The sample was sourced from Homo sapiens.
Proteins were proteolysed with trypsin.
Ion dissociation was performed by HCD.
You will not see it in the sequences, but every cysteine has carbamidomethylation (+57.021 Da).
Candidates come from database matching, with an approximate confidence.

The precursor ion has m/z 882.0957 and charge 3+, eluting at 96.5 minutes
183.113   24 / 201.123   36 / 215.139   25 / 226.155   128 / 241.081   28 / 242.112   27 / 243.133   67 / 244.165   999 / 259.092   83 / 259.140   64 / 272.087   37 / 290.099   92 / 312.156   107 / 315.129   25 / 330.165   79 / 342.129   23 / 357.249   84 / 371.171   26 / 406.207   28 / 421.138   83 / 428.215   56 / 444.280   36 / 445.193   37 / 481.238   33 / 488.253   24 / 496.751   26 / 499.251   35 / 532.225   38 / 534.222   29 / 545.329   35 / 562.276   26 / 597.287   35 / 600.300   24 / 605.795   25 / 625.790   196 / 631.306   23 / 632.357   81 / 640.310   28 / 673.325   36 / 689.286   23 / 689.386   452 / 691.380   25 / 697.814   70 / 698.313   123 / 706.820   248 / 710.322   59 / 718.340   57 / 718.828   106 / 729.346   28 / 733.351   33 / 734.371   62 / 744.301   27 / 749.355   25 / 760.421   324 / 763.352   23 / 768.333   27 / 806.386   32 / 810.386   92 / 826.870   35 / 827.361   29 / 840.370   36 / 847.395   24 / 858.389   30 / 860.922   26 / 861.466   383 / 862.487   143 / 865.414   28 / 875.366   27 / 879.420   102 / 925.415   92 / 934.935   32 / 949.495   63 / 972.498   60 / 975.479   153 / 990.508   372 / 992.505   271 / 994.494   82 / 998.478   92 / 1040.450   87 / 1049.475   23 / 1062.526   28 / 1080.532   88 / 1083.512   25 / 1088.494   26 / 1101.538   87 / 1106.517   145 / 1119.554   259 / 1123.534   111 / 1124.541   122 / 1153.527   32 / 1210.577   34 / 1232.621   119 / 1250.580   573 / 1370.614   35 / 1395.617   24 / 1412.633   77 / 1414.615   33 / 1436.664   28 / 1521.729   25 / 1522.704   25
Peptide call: [Carbamyl]-KSFSKEELMSSDLEETAGSTSIPK
Conf.: 99%
Mods: carbamylation on the N-terminus; Elemental formula: C111H182N28O44S; Calculated monoisotopic mass: 2643.2585 Da; Source protein: Nucleolar protein 56 (NOP56, O00567); Location: 510-533
Peak labels: 183.113 = int. SI-H2O, 201.123 = int. SI, 215.139 = int. EL-CO, 226.155 = y2-H2O, 241.081 = int. EE-H2O, 242.112 = b2-NH3, 243.133 = int. EL, 244.165 = y2, 259.092 = int. EE, 259.140 = b2, 272.087 = int. SSD-H2O, 290.099 = int. SSD, 357.249 = y3, 406.207 = b3, 421.138 = int. MSSD, 444.280 = y4, 445.193 = int. SDLE, 496.751 = b8^2, 545.329 = y5, 562.276 = b9^2, 605.795 = b10^2, 632.357 = y6, 640.310 = b11-H2O^2, 689.386 = y7, 697.814 = b12-H2O^2, 698.313 = b12-NH3^2, 706.820 = b12^2, 733.351 = b6-NH3, 760.421 = y8, 861.466 = y9, 879.420 = b7, 972.498 = y10-H2O, 975.479 = b8-NH3, 990.508 = y10, 992.505 = b8, 1101.538 = y11-H2O, 1106.517 = b9-NH3, 1119.554 = y11, 1123.534 = b9, 1124.541 = b9 isotope, 1210.577 = b10, 1232.621 = y12, 1395.617 = b12-NH3, 1412.633 = b12, 1521.729 = y15